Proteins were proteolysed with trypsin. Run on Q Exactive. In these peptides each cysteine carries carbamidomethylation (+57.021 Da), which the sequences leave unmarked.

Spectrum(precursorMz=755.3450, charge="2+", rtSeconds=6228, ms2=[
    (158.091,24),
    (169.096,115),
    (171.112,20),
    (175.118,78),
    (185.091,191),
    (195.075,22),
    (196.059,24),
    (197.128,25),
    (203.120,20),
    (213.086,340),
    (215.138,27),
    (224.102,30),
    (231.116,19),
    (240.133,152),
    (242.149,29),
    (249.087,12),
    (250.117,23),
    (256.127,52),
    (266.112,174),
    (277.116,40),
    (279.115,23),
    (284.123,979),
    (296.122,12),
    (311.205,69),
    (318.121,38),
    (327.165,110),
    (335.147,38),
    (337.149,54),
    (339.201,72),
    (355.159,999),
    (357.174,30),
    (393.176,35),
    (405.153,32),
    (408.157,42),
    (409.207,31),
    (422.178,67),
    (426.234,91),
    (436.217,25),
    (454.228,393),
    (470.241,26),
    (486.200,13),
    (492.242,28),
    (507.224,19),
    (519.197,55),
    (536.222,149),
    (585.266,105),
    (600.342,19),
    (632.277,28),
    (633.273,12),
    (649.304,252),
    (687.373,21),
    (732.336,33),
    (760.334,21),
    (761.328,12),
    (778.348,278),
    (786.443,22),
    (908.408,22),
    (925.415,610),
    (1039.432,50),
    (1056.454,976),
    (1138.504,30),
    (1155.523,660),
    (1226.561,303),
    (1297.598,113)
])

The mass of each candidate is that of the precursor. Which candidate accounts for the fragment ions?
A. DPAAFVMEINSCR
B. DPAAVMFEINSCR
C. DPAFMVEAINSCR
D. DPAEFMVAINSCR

DPAAVMFEINSCR, option B. Matching the b and y ions to the spectrum gives 13 for A, 17 for B, 9 for C and 9 for D.

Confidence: very strong, 99%
Assigned peaks:
m/z 158.09: y1-NH3+
m/z 169.10: int(PA)
m/z 171.11: int(AV)
m/z 175.12: y1+
m/z 185.09: a2+
m/z 195.08: b2-H2O+
m/z 203.12: int(VM-CO)
m/z 213.09: b2+
m/z 231.12: int(VM)
m/z 240.13: int(PAA)
m/z 242.15: int(AAV)
m/z 256.13: a3+
m/z 266.11: b3-H2O+
m/z 277.12: int(FE)
m/z 279.12: int(MF)
m/z 284.12: b3+
m/z 318.12: y2-NH3+
m/z 327.17: a4+
m/z 335.15: y2+
m/z 337.15: b4-H2O+
m/z 339.20: int(PAAV)
m/z 355.16: b4+
m/z 357.17: int(EIN)
m/z 405.15: y3-NH3+
m/z 408.16: int(MFE)
m/z 422.18: y3+
m/z 426.23: a5+
m/z 436.22: b5-H2O+
m/z 454.23: b5+
m/z 470.24: int(PAAVM)
m/z 507.22: int(VMFE)
m/z 519.20: y4-NH3+
m/z 536.22: y4+
m/z 585.27: b6+
m/z 632.28: y5-NH3+
m/z 649.30: y5+
m/z 732.34: b7+
m/z 760.33: y6-H2O+
m/z 761.33: y6-NH3+
m/z 778.35: y6+
m/z 925.42: y7+
m/z 1039.43: y8-NH3+
m/z 1056.45: y8+
m/z 1138.50: y9-NH3+
m/z 1155.52: y9+
m/z 1226.56: y10+
m/z 1297.60: y11+